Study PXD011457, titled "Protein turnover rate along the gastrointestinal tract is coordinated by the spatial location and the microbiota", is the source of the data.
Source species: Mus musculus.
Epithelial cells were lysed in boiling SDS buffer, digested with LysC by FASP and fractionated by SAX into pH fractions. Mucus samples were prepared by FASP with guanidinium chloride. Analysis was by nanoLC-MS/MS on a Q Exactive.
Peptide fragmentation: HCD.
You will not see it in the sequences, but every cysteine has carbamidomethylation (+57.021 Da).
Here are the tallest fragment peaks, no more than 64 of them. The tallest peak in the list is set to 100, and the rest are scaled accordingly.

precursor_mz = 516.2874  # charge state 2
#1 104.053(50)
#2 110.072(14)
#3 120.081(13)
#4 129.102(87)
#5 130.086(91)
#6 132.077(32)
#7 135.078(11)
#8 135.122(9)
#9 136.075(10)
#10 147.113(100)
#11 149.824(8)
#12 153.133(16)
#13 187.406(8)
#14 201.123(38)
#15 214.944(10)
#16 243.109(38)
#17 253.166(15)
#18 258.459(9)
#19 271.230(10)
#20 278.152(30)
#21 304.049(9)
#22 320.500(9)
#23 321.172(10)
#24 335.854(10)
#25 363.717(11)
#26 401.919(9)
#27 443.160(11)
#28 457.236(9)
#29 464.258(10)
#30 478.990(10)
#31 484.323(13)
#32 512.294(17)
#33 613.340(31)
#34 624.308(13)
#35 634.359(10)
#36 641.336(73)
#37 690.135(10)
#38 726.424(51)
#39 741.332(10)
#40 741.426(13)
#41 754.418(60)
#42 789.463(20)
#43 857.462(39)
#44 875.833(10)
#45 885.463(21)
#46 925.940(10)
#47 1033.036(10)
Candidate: NQLREIMK, probability 99%
Modifications: none
Formula: C43H78N14O13S
Theoretical neutral mass: 1030.5593 Da
Matched intensity: 66%
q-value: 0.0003
From protein: Annexin A8 (Anxa8, O35640)
Organism: Mus musculus
Stretches of unproven order: N1-Q2, L3-R4
Peak annotations: immonium M 104.053, y1-H2O 129.102, y1-NH3 130.086, y1 147.113, b2 243.109, y2 278.152, b5++ 321.172, b4 512.294, a5 613.340, b5-NH3 624.308, b5 641.336, a6 726.424, b6 754.418, y6 789.463, a7 857.462, b7 885.463